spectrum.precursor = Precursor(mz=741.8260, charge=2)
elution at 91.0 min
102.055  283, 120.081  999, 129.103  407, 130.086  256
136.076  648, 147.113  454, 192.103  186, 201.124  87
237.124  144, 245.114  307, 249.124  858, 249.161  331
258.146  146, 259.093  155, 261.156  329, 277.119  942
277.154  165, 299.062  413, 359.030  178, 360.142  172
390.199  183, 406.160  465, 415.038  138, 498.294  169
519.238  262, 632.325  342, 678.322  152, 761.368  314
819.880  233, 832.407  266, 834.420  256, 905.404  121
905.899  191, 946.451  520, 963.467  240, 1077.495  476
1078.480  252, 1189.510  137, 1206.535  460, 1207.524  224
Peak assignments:
102.055: immonium E
120.081: immonium F
129.103: y1-H2O
130.086: y1-NH3
147.113: y1
249.124: a2
259.093: int EE
261.156: y2
277.119: b2
390.199: y3
406.160: b3
519.238: y4
632.325: y5
761.368: y6
832.407: y7
946.451: y8
1077.495: y9
1189.510: y10-NH3
1206.535: y10
Hits:
1. FEEMNAELEENK (confident)
Elemental formula: C62H95N15O25S
Monoisotopic mass: 1481.6344 Da
Error: +2.0 ppm
Protein match: E3 ubiquitin-protein ligase BRE1A (RNF20, Q5VTR2)
Position in protein: 325-336
Protein's organism: Homo sapiens
Neutral mass: 1481.637 Da

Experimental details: The origin of the sample is Homo sapiens. Conditions of this sample: method: Q Exactive, LC-MS/MS. Proteins were digested with trypsin. The peptide ions were fragmented by HCD.